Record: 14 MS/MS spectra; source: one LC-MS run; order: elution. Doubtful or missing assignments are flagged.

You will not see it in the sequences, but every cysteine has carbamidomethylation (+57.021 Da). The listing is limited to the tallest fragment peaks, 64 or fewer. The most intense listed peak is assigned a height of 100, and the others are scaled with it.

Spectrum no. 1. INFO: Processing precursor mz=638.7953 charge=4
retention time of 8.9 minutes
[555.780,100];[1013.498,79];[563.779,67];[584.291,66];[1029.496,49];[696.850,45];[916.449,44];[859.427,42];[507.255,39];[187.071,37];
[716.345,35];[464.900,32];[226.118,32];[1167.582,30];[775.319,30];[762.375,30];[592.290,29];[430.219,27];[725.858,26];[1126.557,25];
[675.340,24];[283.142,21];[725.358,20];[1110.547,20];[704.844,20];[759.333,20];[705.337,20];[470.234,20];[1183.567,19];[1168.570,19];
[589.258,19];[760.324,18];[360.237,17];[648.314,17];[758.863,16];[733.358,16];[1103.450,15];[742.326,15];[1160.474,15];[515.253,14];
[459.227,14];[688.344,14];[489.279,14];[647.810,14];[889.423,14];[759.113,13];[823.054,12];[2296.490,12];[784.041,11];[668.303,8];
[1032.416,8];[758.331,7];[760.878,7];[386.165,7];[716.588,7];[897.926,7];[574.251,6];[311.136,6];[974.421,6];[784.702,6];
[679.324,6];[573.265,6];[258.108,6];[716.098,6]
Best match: unknown
Observed mass: 2551.152 Da

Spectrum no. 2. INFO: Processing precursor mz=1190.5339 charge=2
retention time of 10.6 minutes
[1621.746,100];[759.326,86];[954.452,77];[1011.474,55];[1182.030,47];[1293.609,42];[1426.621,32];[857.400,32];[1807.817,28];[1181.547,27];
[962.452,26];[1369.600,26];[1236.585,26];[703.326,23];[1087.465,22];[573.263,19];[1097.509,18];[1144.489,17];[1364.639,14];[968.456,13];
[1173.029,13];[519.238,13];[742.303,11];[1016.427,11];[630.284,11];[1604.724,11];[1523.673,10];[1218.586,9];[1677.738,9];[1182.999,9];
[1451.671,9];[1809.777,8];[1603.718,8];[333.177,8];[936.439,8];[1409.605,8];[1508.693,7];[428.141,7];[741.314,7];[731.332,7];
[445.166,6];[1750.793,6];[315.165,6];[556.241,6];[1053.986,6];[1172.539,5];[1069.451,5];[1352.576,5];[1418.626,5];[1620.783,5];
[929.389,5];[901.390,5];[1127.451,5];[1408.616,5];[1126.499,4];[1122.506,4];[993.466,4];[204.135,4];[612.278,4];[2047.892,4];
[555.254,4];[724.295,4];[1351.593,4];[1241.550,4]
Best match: GESGNKGEP[Oxidation]GSAGPQGPPGPSGEEGK
Probability: 0.90
Modified residues: oxidation on P9; Elemental formula: C96H150N30O41; From protein: Collagen alpha-2(I) chain (COL1A2, P08123); Position in protein: 355-380; Observed mass: 2379.053 Da
Assignments: 204.135 y2 | 315.165 y3-H2O | 333.177 y3 | 428.141 b5-NH3 | 445.166 b5 | 519.238 y5 | 555.254 b6-H2O | 556.241 b6-NH3 | 573.263 b6 | 612.278 b7-H2O | 630.284 b7 | 703.326 y7 | 731.332 a8 | 741.314 b8-H2O | 742.303 b8-NH3 | 759.326 b8 | 857.400 y9 | 929.389 b10 | 936.439 y10-H2O | 954.452 y10 | 968.456 y21 2+ | 993.466 y11-H2O | 1011.474 y11 | 1016.427 b11 | 1053.986 y23 2+ | 1069.451 b12-H2O | 1087.465 b12 | 1097.509 y24 2+ | 1122.506 y12-NH3 | 1127.451 b13-NH3 | 1144.489 b13 | 1182.030 p-NH3 2+ | 1236.585 y13 | 1241.550 b14 | 1293.609 y14 | 1351.593 b15-H2O | 1352.576 b15-NH3 | 1364.639 y15 | 1369.600 b15 | 1408.616 b16-H2O | 1409.605 b16-NH3 | 1426.621 b16 | 1451.671 y16 | 1508.693 y17 | 1523.673 b17 | 1604.724 y18-NH3 | 1621.746 y18 | 1677.738 b19 | 1750.793 y19 | 1807.817 y20 | 2047.892 b23

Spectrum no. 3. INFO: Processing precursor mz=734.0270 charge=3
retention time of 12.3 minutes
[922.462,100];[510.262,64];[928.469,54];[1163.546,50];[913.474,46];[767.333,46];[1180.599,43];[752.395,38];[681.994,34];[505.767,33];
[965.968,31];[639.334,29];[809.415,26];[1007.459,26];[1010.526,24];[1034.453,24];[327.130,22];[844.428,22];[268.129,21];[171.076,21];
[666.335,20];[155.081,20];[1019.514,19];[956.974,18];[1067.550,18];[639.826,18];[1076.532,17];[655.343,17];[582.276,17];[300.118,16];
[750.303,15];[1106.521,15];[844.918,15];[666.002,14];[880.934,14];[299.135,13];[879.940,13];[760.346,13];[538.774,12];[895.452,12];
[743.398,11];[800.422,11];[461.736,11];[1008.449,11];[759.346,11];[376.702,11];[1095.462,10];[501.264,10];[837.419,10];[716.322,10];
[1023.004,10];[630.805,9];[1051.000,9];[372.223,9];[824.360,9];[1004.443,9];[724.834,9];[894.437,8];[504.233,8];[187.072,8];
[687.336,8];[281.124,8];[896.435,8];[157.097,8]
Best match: VGP[Oxidation]P[Oxidation]GPSGNAGPP[Oxidation]GPP[Oxidation]GPAGKEGGK
Probability: 0.40
Observed mass: 2199.059 Da
Assignments: 157.097 b2 | 268.129 internal P[Oxidation]GP | 299.135 internal GPSG | 501.264 y5-NH3 | 505.767 y11 2+ | 630.805 y14-NH3 2+ | 639.334 y14 2+ | 681.994 y23 3+ | 743.398 y8 | 800.422 y9 | 880.934 y20 2+ | 895.452 y10-H2O | 896.435 y10-NH3 | 913.474 y10 | 956.974 y22-H2O 2+ | 965.968 y22 2+ | 1010.526 y11 | 1051.000 y24 2+ | 1067.550 y12 | 1180.599 y13

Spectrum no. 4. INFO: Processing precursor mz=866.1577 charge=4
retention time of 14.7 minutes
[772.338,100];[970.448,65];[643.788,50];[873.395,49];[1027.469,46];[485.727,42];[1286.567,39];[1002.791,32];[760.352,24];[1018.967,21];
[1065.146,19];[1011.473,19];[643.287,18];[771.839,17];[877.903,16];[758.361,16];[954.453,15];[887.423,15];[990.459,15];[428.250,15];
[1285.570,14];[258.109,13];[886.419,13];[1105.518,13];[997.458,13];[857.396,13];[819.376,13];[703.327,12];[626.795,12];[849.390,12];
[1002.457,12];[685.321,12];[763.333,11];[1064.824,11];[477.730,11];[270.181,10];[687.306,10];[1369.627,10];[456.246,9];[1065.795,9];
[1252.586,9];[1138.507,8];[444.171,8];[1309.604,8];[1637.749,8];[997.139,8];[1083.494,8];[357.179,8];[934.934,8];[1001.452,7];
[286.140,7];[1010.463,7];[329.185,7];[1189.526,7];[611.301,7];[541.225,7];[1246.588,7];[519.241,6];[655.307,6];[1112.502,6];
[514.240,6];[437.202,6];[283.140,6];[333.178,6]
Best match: GLVGEP[Oxidation]GPAGSKGESGNKGEP[Oxidation]GSAGPQGPP[Oxidation]GPSGEEGK
Probability: 0.25
Observed mass: 3460.602 Da
Assignments: 258.109 internal P[Oxidation]GS | 270.181 b3 | 283.140 internal GPQ | 286.140 internal VGE | 333.178 y3 | 428.250 a5 | 437.202 y9 2+ | 456.246 b5 | 485.727 y10 2+ | 514.240 y11 2+ | 519.241 y5 | 541.225 internal P[Oxidation]GPSGE | 626.795 y13 2+ | 655.307 y14 2+ | 685.321 y7-H2O | 703.327 y7 | 760.352 y8 | 819.376 y18 2+ | 873.395 y9 | 970.448 y10 | 1002.791 y33 3+ | 1027.469 y11 | 1064.824 y35 3+ | 1105.518 b25 2+ | 1138.507 y12-NH3 | 1189.526 y26-H2O 2+ | 1246.588 b28 2+ | 1252.586 y13 | 1309.604 y14 | 1637.749 y18

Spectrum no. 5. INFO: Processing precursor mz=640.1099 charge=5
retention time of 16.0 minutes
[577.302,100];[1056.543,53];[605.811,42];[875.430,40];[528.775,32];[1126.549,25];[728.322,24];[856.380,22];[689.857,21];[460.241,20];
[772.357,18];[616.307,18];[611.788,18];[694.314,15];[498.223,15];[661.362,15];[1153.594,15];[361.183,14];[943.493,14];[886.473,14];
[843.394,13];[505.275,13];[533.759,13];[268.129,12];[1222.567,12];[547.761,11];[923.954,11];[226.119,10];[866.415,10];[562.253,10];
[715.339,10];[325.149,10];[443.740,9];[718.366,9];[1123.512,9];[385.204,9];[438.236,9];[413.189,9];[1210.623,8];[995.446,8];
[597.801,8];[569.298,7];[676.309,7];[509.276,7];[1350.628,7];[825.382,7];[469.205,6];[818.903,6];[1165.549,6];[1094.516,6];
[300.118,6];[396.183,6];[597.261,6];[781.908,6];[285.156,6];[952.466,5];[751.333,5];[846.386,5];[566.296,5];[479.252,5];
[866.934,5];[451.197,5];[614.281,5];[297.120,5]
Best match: unassigned
Observed mass: 3195.513 Da

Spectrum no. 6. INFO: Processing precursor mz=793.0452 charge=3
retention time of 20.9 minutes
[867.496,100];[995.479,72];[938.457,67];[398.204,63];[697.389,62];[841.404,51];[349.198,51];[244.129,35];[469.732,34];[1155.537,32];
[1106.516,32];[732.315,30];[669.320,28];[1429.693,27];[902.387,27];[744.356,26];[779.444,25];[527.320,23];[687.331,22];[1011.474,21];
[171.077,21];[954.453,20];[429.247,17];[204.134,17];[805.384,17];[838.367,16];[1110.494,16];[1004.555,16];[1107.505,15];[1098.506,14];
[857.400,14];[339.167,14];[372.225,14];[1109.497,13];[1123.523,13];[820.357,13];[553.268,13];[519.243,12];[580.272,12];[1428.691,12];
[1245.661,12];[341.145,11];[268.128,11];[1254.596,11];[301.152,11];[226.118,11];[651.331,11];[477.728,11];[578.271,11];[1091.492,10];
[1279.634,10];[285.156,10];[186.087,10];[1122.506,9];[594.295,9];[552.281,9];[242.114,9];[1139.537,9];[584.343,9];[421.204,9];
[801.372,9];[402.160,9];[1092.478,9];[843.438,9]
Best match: unknown
Observed mass: 2376.114 Da

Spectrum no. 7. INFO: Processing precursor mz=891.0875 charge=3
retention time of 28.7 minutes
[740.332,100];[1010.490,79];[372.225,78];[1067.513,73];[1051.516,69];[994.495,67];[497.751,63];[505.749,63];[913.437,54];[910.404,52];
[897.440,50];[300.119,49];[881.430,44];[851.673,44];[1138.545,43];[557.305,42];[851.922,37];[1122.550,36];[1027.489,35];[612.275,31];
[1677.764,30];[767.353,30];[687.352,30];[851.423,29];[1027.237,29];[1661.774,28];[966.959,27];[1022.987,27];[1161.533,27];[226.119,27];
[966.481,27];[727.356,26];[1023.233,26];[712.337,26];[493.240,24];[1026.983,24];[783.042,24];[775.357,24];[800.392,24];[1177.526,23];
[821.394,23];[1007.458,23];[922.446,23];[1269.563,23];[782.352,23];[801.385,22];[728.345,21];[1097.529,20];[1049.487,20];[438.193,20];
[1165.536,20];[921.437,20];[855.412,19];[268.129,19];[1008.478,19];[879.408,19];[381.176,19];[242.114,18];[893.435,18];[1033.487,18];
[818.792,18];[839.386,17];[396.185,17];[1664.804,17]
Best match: GAPGDRGEP[Oxidation]GPP[Oxidation]GPAGFAGPPGADGQPGAK
Probability: 0.35
Observed mass: 2670.241 Da
Assignments: 226.119 b3 | 268.129 internal P[Oxidation]GP | 300.119 internal GEP[Oxidation] | 372.225 y4 | 381.176 internal P[Oxidation]GPP[Oxidation] | 396.185 internal P[Oxidation]GPAG | 493.240 internal PP[Oxidation]GPAG | 497.751 y11 2+ | 557.305 y6 | 612.275 internal PGDRGE | 712.337 a8 | 740.332 b8 | 775.357 b17 2+ | 800.392 y9 | 839.386 b19 2+ | 881.430 y20 2+ | 897.440 y10 | 910.404 b10 | 994.495 y11 | 1007.458 b11 | 1051.516 y12 | 1122.550 y13 | 1177.526 b13 | 1664.804 y19 | 1677.764 b19

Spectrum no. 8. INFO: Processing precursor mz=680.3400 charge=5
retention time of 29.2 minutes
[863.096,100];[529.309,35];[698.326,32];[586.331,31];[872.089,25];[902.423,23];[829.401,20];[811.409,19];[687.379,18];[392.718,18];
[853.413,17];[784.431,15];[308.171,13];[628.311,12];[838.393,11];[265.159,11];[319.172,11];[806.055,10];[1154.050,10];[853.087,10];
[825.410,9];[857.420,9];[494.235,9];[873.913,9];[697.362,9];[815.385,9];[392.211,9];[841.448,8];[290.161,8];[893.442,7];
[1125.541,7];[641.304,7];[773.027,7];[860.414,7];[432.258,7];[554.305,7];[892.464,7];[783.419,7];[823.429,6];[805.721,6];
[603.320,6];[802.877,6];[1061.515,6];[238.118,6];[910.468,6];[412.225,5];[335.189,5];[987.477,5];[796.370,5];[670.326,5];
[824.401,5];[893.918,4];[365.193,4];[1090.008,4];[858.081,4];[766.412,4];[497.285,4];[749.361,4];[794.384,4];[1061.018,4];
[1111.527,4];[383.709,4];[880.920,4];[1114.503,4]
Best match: GLHGEFGLP[Oxidation]GPAGP[Oxidation]RGERGPP[Oxidation]GESGAAGPTGPIGSR
Probability: 0.10
Next best: GLHGEFGLP[Oxidation]GPAGPRGERGP[Oxidation]P[Oxidation]GESGAAGPTGPIGSR (confidence 0.10); GLHGEFGLP[Oxidation]GP[Oxidation]AGPRGERGPP[Oxidation]GESGAAGPTGPIGSR (confidence 0.10)
Too few site-determining ions to place the modification firmly.
Observed mass: 3396.664 Da
Assignments, taking the likeliest candidate: 265.159 y5 2+ | 290.161 b3-H2O | 308.171 b3 | 319.172 y3 | 335.189 y7-H2O 2+ | 365.193 b4 | 392.718 y8 2+ | 412.225 y9-H2O 2+ | 432.258 y4 | 494.235 b5 | 529.309 y5 | 586.331 y6 | 641.304 b6 | 687.379 y7 | 698.326 b7 | 783.419 a8 | 784.431 y8 | 805.721 b25 3+ | 806.055 b25 3+ isotope | 811.409 b8 | 825.410 y27 3+ | 829.401 b26 3+ | 841.448 y9 | 863.096 y28 3+ | 872.089 b28 3+

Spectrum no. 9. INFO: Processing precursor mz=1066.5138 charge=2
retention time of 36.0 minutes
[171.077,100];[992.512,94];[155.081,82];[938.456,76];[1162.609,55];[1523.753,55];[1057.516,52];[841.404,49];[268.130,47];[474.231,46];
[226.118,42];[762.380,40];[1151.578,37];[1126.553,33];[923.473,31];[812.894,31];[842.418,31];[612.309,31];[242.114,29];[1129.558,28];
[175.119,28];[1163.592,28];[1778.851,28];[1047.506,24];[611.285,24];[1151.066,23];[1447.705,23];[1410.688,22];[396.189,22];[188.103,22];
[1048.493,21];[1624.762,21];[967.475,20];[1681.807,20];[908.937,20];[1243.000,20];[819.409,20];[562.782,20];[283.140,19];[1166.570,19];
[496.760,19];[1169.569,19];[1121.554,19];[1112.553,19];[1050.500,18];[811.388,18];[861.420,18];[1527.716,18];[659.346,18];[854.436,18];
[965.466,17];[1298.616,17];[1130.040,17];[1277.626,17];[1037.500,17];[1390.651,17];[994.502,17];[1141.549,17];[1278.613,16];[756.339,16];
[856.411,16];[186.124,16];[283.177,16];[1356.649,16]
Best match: GAAGPPGPP[Oxidation]GAAGTPGLQGMP[Oxidation]GER
Probability: 0.35
Observed mass: 2131.013 Da
Assignments: 175.119 y1 | 226.118 internal AGP | 242.114 internal P[Oxidation]GA | 268.130 internal GPP[Oxidation] | 474.231 y4 | 812.894 y17 2+ | 841.404 y18 2+ | 938.456 y20 2+ | 1057.516 y10 | 1527.716 y16 | 1624.762 y17 | 1681.807 y18 | 1778.851 y19

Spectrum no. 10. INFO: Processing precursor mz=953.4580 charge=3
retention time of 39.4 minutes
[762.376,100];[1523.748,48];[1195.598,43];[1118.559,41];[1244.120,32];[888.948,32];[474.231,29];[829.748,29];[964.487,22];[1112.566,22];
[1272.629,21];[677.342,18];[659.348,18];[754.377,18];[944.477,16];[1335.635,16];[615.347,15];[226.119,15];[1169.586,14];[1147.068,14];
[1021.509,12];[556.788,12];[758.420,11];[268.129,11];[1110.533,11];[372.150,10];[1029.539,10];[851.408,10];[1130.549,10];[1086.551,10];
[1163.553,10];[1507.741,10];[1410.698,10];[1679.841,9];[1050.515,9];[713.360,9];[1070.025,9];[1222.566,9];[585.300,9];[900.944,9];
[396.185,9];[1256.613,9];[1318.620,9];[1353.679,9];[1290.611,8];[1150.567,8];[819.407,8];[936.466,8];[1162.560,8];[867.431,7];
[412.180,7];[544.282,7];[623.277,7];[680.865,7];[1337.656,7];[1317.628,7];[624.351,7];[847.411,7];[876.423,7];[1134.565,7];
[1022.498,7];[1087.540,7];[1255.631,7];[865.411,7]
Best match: GEQGPPGPP[Oxidation]GFQGLP[Oxidation]GPSGPAGEVGKP[Oxidation]GER
Probability: 0.55
Observed mass: 2857.352 Da
Assignments: 226.119 internal GPA | 268.129 internal GPP[Oxidation] | 372.150 b4 | 412.180 internal EQGP | 474.231 y4 | 556.788 y11 2+ | 585.300 y12 2+ | 623.277 b7 | 659.348 y6 | 677.342 y14 2+ | 758.420 y7 | 762.376 y16 2+ | 944.477 y9 | 1070.025 y22 2+ | 1112.566 y11 | 1118.559 y23 2+ | 1147.068 y24 2+ | 1169.586 y12 | 1195.598 y25 2+ | 1222.566 b13 | 1244.120 y26 2+ | 1256.613 y13 | 1272.629 y27 2+ | 1317.628 b14-H2O | 1318.620 b14-NH3 | 1335.635 b14 | 1353.679 y14 | 1410.698 y15 | 1523.748 y16

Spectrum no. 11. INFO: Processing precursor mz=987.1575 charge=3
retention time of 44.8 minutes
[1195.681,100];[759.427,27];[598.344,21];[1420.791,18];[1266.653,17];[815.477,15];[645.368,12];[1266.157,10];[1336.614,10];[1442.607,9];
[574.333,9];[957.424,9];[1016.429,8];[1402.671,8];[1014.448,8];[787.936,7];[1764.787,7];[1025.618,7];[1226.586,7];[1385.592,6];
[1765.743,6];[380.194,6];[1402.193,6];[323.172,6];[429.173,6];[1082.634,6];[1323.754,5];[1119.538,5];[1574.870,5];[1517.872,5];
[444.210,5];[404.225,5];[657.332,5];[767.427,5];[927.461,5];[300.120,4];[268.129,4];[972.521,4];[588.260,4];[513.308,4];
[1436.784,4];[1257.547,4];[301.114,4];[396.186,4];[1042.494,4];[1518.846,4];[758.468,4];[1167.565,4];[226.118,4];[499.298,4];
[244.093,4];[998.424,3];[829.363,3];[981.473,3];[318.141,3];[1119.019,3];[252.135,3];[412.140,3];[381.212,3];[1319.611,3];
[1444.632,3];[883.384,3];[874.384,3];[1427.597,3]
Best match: unidentified
Observed mass: 2958.451 Da

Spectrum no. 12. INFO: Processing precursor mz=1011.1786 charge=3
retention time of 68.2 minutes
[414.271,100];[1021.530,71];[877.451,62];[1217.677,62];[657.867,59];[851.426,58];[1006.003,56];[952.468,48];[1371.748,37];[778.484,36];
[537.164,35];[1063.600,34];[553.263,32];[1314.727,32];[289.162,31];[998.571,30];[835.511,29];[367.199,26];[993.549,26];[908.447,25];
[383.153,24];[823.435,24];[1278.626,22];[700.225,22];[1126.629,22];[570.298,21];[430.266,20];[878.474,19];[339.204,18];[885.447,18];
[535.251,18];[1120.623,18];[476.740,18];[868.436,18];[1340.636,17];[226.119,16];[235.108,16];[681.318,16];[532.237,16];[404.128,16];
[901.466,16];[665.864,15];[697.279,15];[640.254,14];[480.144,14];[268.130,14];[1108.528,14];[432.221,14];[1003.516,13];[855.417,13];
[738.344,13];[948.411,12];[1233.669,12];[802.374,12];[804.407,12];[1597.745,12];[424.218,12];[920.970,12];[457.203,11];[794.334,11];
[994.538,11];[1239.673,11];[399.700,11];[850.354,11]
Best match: GIP[Oxidation]GPVGEQGLP[Oxidation]GSP[Oxidation]GPDGPPGPMGPPGLPGLK
Probability: 0.35
Observed mass: 3030.514 Da
Assignments: 268.130 internal P[Oxidation]GP | 367.199 internal P[Oxidation]GPV | 414.271 y4 | 424.218 internal P[Oxidation]GPVG | 553.263 internal P[Oxidation]GPVGE | 657.867 y14 2+ | 778.484 y8 | 823.435 a9 | 835.511 y9 | 851.426 b9 | 877.451 y19 2+ | 908.447 b10 | 920.970 y20 2+ | 1003.516 b11-H2O | 1006.003 y22 2+ | 1021.530 b11 | 1063.600 y11 | 1120.623 y12 | 1217.677 y13 | 1278.626 b14 | 1314.727 y14 | 1371.748 y15

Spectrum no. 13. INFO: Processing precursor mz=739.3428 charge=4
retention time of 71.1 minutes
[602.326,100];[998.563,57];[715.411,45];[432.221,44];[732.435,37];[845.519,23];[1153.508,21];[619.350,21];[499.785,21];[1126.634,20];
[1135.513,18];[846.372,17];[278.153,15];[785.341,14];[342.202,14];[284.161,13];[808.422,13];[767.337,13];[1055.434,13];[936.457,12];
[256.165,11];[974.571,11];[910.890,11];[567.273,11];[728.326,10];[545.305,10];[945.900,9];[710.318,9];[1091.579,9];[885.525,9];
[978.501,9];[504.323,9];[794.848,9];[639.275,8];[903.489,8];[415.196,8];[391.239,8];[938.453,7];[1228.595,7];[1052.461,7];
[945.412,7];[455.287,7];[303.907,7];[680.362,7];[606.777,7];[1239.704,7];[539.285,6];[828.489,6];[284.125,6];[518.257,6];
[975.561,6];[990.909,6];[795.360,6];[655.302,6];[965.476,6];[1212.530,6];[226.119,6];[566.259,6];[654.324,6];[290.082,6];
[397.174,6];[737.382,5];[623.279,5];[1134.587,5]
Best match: GPEGPQGPP[Oxidation]GHQGPP[Oxidation]GPDECEILDIIMK
Probability: 0.35
Observed mass: 2953.342 Da
Assignments: 226.119 internal PQ | 278.153 y2 | 284.125 b3 | 290.082 internal EC | 342.202 internal ILD | 391.239 y3 | 455.287 internal ILDI | 504.323 y4 | 566.259 b6 | 602.326 y5-NH3 | 606.777 b13 2+ | 619.350 y5 | 623.279 b7 | 655.302 b14 2+ | 715.411 y6-NH3 | 732.435 y6 | 828.489 y7-NH3 | 845.519 y7 | 846.372 b18 2+ | 910.890 b19 2+ | 974.571 y8 | 990.909 b20 2+ | 1055.434 b21 2+ | 1134.587 y9 | 1212.530 b13

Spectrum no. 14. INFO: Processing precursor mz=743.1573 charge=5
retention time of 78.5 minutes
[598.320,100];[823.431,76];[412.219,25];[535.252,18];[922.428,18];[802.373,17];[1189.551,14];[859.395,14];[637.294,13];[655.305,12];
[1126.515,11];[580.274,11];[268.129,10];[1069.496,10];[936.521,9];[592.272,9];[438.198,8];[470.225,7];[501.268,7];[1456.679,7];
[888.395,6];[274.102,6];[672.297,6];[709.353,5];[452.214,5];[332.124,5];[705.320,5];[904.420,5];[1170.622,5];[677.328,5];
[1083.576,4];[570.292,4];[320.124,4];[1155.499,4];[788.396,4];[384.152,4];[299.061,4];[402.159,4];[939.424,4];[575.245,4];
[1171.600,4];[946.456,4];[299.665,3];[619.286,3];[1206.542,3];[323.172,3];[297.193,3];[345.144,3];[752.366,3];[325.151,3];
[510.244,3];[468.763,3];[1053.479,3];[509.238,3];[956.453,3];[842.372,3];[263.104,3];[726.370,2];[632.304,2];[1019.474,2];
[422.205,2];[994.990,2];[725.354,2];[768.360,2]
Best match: TGDAGPVGPP[Oxidation]GPP[Oxidation]GPP[Oxidation]GPP[Oxidation]GPPSAGFDFSFLPQPPQEK
Probability: 0.35
Observed mass: 3710.750 Da
Assignments: 263.104 internal FD | 268.129 internal GPP[Oxidation] | 274.102 b3 | 299.665 y5 2+ | 320.124 internal GFD | 323.172 internal PQP | 325.151 internal GPP[Oxidation]G | 345.144 b4 | 384.152 b5-H2O | 402.159 b5 | 412.219 y7 2+ | 438.198 internal P[Oxidation]GPP[Oxidation]G | 452.214 internal PPQE | 468.763 y8 2+ | 501.268 y4 | 535.252 internal PP[Oxidation]GPP[Oxidation]G | 575.245 internal PSAGFD | 580.274 b7-H2O | 598.320 y5 | 637.294 b8-H2O | 655.305 b8 | 677.328 internal PQPPQE | 709.353 y6-NH3 | 726.370 y6 | 752.366 b9 | 823.431 y7 | 904.420 b11-H2O | 922.428 b11 | 936.521 y8 | 946.456 y17 2+ | 994.990 y18 2+ | 1019.474 b12 | 1083.576 y9 | 1170.622 y10 | 1189.551 b14 | 1456.679 b17

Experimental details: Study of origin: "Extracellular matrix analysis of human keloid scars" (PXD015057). Sample organism: Homo sapiens. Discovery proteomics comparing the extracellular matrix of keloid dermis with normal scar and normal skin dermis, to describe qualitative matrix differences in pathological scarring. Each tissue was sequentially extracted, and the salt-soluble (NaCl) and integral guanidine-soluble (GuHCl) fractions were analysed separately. De-epithelialized dermis sequentially extracted with 0.5 M NaCl, 0.08% SDS (not analysed) and 4 M GuHCl; deglycosylation in O18-water, reduction, alkylation, acetone precipitation, trypsin digestion, C18 cleanup; nanoLC Q Exactive Plus DDA top-15, label-free. The proteins were cleaved with trypsin.